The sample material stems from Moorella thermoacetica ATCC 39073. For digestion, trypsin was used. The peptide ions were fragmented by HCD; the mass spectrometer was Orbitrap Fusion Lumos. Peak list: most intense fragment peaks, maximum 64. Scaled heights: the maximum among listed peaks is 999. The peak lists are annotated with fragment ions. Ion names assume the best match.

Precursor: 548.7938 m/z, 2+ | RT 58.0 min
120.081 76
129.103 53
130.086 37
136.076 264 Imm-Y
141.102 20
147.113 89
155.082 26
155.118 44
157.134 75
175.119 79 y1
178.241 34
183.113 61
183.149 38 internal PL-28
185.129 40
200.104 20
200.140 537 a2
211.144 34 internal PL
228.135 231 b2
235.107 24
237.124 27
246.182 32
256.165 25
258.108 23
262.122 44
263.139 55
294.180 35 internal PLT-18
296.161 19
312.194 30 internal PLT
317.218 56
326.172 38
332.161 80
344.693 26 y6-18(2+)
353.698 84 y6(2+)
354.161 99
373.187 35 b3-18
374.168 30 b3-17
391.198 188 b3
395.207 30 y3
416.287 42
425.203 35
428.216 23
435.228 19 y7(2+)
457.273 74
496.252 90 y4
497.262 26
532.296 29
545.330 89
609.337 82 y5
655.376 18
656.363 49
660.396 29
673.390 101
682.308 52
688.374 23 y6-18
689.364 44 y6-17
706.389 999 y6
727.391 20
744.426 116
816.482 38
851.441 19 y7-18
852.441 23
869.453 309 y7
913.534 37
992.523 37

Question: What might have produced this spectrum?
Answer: NLYPLTYGR (99%)

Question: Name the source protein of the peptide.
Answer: Acetolactate synthase (Moth_2256, Q2RG96), residues 353 to 361; it is shared, with other genes numbering 1.

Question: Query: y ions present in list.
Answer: y1, y3, y4, y5, y6 and y7.

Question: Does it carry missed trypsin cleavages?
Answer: No, none.